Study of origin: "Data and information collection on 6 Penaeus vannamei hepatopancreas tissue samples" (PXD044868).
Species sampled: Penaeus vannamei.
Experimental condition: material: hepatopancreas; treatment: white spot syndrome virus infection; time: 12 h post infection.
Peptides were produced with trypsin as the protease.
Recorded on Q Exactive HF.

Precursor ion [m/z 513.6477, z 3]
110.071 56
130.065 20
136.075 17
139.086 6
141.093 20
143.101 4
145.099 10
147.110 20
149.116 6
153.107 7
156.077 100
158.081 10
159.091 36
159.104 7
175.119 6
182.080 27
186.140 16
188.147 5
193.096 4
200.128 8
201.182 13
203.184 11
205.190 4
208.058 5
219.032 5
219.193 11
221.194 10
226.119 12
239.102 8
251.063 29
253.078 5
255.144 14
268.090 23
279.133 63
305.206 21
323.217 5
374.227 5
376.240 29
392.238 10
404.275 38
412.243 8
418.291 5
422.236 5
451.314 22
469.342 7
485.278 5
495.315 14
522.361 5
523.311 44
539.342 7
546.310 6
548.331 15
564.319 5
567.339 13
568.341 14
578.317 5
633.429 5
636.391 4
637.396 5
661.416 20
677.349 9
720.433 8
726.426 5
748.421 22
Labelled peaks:
451.314	y1 +K[iTRAQ8plex]
522.361	y2 +A
636.391	y3 +N
568.341	y8++
404.275	b1 +[iTRAQ8plex]-V
548.331	b3 +SG
661.416	b4 +L
748.421	y4-NH3
Likeliest peptide: [iTRAQ8plex]-VSGLIENAK[iTRAQ8plex] (90%)
Modifications: an iTRAQ 8-plex tag on the N-terminus and an iTRAQ 8-plex tag on K9; Theoretical neutral mass: 1537.9289 Da; Error: -5.0 ppm; Matched intensity: 15%; Bonds covered: 6 of 8; Precursor neutral mass: 1537.921 Da